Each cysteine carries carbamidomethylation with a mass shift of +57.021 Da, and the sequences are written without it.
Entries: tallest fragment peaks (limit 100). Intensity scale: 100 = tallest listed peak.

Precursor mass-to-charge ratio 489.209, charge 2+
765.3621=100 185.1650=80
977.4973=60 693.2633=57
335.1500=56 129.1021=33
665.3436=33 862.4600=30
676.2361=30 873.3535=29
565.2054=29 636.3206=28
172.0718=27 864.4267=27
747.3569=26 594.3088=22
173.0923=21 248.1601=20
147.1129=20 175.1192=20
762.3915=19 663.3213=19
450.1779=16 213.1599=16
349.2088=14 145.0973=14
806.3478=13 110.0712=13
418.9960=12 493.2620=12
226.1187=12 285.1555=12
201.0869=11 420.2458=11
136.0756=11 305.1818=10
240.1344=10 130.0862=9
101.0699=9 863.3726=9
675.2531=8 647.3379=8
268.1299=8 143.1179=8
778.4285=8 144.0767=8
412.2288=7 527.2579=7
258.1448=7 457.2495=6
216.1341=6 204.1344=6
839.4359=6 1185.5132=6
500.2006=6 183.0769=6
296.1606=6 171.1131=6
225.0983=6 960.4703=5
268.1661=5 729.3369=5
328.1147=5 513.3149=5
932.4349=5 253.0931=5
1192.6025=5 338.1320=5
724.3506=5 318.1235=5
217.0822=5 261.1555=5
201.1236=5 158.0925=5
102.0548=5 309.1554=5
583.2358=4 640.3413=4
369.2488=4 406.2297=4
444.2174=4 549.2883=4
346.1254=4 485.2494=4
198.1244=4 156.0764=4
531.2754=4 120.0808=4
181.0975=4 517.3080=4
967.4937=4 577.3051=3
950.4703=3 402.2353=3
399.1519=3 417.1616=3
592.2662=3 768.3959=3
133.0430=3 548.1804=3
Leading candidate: NGLQDDCR (confident, 99%)
Modified residues: only the fixed ones | Elemental formula: C36H60N14O16S | Theoretical neutral mass: 976.4032 Da | Intensity explained: 25% | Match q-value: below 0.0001 | Precursor neutral mass: 976.403 Da | Order taken from the database: none
Matched peaks:
175.1192,y1
335.1500,y2
450.1779,y3
565.2054,y4
693.2633,y5
806.3478,y6
863.3726,y7
172.0718,b2
285.1555,b3
158.0925,y1-NH3
318.1235,y2-NH3
548.1804,y4-NH3
675.2531,y5-H2O
676.2361,y5-NH3
338.1320,y5-H2O^2
268.1299,b3-NH3
144.0767,a2
101.0699,Q immonium
133.0430,C(cam) immonium
Likely interfering peptide: LVESEATTK (2+, m/z 489.26): y1 147.1129, b2 213.1599, y2 248.1601, y3 349.2088, y4 420.2458, y5 549.2883, y6 636.3206, y7 765.3621, y8 864.4267

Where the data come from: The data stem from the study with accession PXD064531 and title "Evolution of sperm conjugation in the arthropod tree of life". The sample: organism: Cuerna striata; material: spermatostyles (pooled from several males); extract: SDS-PAGE gel slice, in-gel tryptic digest; fraction: gel slice 4. For digestion, trypsin was used. The mass spectrometer was Orbitrap Fusion Lumos.